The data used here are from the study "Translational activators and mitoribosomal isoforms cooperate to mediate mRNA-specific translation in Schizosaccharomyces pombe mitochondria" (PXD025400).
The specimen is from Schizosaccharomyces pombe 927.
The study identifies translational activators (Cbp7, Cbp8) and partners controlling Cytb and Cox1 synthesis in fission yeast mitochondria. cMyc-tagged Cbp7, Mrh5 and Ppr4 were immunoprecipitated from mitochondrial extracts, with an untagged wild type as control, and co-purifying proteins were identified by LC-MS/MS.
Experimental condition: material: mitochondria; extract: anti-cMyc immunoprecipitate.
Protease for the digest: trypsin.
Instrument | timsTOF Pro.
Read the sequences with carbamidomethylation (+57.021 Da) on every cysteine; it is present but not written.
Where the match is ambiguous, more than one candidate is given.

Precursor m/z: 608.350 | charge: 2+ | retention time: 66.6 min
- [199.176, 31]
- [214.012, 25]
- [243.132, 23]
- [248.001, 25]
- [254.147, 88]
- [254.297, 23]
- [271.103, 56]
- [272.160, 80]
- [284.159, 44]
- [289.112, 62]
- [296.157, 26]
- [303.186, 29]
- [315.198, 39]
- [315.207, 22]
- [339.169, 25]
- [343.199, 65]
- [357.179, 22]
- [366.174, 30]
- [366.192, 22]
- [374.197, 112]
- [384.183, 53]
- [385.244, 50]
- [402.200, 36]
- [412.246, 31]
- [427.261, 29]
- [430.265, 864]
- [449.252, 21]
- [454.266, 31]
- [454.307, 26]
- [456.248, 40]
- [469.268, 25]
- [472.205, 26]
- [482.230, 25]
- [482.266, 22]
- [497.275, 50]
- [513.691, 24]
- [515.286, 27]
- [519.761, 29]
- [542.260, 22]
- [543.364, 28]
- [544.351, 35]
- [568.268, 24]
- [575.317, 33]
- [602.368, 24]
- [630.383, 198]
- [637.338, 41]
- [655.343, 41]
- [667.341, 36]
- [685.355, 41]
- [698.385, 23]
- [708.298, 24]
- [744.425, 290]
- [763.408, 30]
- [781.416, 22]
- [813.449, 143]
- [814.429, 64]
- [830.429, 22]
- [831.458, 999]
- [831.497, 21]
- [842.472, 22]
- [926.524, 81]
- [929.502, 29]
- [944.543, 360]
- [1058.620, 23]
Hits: {"ASLLSNSLPSVK": 0.90}
Theoretical neutral mass: 1214.6871 Da
Share of listed intensity explained: 71%
Backbone bonds with an ion: 5 of 11
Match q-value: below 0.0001
Protein's organism: Schizosaccharomyces pombe
Observed mass: 1214.685 Da
Labelled peaks:
- [199.176, 31] [?]
- [214.012, 25] [?]
- [243.132, 23] [?]
- [248.001, 25] [?]
- [254.147, 88] [b3-H2O]
- [254.297, 23] [?]
- [271.103, 56] [SNS-H2O internal]
- [272.160, 80] [b3]
- [284.159, 44] [PSV internal]
- [289.112, 62] [SNS internal]
- [296.157, 26] [?]
- [303.186, 29] [?]
- [315.198, 39] [?]
- [315.207, 22] [y3-H2O]
- [339.169, 25] [?]
- [343.199, 65] [?]
- [357.179, 22] [?]
- [366.174, 30] [?]
- [366.192, 22] [?]
- [374.197, 112] [?]
- [384.183, 53] [?]
- [385.244, 50] [b4]
- [402.200, 36] [LSNS internal]
- [412.246, 31] [?]
- [427.261, 29] [?]
- [430.265, 864] [y4]
- [449.252, 21] [?]
- [454.266, 31] [b5-H2O]
- [454.307, 26] [?]
- [456.248, 40] [?]
- [469.268, 25] [?]
- [472.205, 26] [?]
- [482.230, 25] [?]
- [482.266, 22] [?]
- [497.275, 50] [?]
- [513.691, 24] [?]
- [515.286, 27] [?]
- [519.761, 29] [?]
- [542.260, 22] [?]
- [543.364, 28] [?]
- [544.351, 35] [?]
- [568.268, 24] [?]
- [575.317, 33] [?]
- [602.368, 24] [?]
- [630.383, 198] [y6]
- [637.338, 41] [?]
- [655.343, 41] [b7-H2O]
- [667.341, 36] [?]
- [685.355, 41] [?]
- [698.385, 23] [?]
- [708.298, 24] [?]
- [744.425, 290] [y7]
- [763.408, 30] [?]
- [781.416, 22] [?]
- [813.449, 143] [y8-H2O]
- [814.429, 64] [y8-NH3]
- [830.429, 22] [?]
- [831.458, 999] [y8]
- [831.497, 21] [?]
- [842.472, 22] [?]
- [926.524, 81] [y9-H2O]
- [929.502, 29] [?]
- [944.543, 360] [y9]
- [1058.620, 23] [?]